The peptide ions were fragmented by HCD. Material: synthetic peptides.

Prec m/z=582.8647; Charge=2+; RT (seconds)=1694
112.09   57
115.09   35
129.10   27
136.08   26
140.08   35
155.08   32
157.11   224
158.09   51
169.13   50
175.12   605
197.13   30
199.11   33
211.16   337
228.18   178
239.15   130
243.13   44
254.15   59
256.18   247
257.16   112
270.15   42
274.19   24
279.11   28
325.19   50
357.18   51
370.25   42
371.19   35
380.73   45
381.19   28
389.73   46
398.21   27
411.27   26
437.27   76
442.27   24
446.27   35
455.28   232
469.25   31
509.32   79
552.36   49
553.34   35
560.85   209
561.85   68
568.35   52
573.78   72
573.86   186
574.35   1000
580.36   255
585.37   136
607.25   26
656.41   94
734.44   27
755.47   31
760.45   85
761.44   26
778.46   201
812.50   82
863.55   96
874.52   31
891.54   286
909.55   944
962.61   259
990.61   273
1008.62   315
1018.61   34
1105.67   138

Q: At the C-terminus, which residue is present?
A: Arginine, written R.

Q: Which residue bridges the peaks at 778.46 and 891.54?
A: The residue matching the gap of 113.08 is leucine or isoleucine (L/I), residue mass 113.08.

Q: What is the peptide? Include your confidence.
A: {"RVPGVAPTLVR": "almost certain"}

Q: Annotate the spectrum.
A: 112.09 = immonium R-NH3; 155.08 = int(PG); 157.11 = y_1-H2O; 158.09 = y_1-NH3; 169.13 = int(VP-CO); 175.12 = y_1; 197.13 = int(VP); 199.11 = int(PT); 228.18 = a_2; 239.15 = b_2-NH3; 254.15 = int(VPG); 256.18 = b_2; 257.16 = y_2-NH3; 274.19 = y_2; 325.19 = int(PGVA); 370.25 = y_3-NH3; 380.73 = b_8-H2O(2+); 389.73 = b_8(2+); 437.27 = b_9-H2O(2+); 446.27 = b_9(2+); 455.28 = y_9(2+); 509.32 = b_5; 552.36 = a_6; 568.35 = y_5-NH3; 573.86 = parent-H2O(2+); 574.35 = parent-NH3(2+); 580.36 = b_6; 585.37 = y_5; 656.41 = y_6; 755.47 = y_7; 760.45 = b_8-H2O; 778.46 = b_8; 812.50 = y_8; 863.55 = a_9; 874.52 = b_9-NH3; 891.54 = b_9; 909.55 = y_9; 962.61 = a_10; 990.61 = b_10; 1008.62 = y_10

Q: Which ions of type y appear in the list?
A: y1, y2, y5, y6, y7, y8, y9 and y10.

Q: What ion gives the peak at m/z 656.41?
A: Peak m/z 656.41 -> y_6: the last 6 residues (APTLVR), charge 1+.

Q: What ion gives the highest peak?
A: At m/z 574.35 the ion is parent-NH3(2+), which denotes the whole peptide after loss of ammonia.